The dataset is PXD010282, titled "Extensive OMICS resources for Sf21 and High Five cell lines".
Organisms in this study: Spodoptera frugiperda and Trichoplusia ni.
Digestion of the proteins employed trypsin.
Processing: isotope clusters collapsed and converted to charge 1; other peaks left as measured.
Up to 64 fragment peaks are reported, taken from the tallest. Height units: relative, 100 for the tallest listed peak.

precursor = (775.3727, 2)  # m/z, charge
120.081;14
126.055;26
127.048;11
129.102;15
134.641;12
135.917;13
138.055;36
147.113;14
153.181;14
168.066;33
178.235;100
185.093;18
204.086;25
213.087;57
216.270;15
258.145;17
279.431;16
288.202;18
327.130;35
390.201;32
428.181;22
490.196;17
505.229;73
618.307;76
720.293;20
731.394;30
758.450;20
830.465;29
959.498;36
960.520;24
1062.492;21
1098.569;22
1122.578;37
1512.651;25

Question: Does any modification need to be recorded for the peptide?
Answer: No reportable modification.

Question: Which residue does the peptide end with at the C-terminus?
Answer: Lysine, i.e. K.

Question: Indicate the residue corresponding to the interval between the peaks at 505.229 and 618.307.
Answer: gap=113.078; residue=leucine or isoleucine (L/I); residue mass=113.084

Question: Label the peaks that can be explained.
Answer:
| m/z | ion |
|---|---|
| 147.11 | y1+ |
| 390.20 | y3+ |
| 505.23 | y4+ |
| 618.31 | y5+ |
| 731.39 | y6+ |
| 830.47 | y7+ |
| 959.50 | y8+ |
| 1122.58 | y9+ |
| 213.09 | b2+ |
| 327.13 | b3+ |
| 428.18 | b4+ |
| 720.29 | b6+ |
| 129.10 | y1-H2O+ |
| 258.15 | y2-H2O+ |
| 185.09 | a2+ |

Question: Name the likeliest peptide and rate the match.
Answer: PDNTYEVLIDNEK, very strong, 99%